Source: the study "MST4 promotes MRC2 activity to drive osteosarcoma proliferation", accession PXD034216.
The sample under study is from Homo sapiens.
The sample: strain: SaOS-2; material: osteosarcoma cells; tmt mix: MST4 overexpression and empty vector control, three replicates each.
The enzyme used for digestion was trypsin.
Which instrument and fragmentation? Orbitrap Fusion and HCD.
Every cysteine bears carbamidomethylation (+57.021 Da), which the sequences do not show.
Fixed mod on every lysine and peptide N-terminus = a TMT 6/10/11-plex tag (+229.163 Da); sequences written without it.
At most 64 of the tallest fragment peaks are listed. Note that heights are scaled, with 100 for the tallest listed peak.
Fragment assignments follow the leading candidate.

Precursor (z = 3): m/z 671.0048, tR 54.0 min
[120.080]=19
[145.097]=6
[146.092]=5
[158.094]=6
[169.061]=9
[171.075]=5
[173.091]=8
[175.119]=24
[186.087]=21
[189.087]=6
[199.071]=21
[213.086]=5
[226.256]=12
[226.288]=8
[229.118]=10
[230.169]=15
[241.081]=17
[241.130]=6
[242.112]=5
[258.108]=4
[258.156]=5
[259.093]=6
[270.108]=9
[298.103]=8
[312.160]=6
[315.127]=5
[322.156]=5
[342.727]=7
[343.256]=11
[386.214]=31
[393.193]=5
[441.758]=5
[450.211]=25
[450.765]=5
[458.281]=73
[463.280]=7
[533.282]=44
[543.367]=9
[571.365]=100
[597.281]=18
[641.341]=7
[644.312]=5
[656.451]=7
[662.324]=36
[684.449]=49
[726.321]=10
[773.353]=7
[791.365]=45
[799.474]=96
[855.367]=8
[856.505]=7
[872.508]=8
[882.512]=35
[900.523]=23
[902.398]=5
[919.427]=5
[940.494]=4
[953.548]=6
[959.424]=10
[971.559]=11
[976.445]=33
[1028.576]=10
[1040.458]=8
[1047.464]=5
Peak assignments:
571.365,b3
799.474,b5
458.281,b2
684.449,b4
791.365,y7-CH4SO
533.282,y5-CH4SO
662.324,y6-CH4SO
882.512,b6-H2O
976.445,y9-CH4SO
386.214,y4-CH4SO
450.211,y4
175.119,y1
900.523,b6
186.087,internal GQ
120.080,F immonium
597.281,y5
241.081,internal EE-H2O
230.169,tag ion
343.256,b1
971.559,b7
726.321,y6
1028.576,b8
229.118,internal DI
543.367,a3
855.367,y7
173.091,internal TA
656.451,a4
145.097,internal TA-CO
259.093,internal EE
953.548,b7-H2O
158.094,y1-NH3
919.427,y8-CH4SO
258.156,y2-CH4SO
315.127,internal GQE
322.156,y2
393.193,y3
258.108,internal QE
Proposed sequence: LDILDTAGQEEFGAM[Oxidation]R - 99%
PTMs: oxidation on M15
Chemical formula: C83[13C]4H140N21[15N]O30S
Theoretical neutral mass: 2009.9931 Da
Error: -0.3 ppm
Backbone bonds with an ion: 15 of 15
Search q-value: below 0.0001
Precursor neutral mass: 2009.993 Da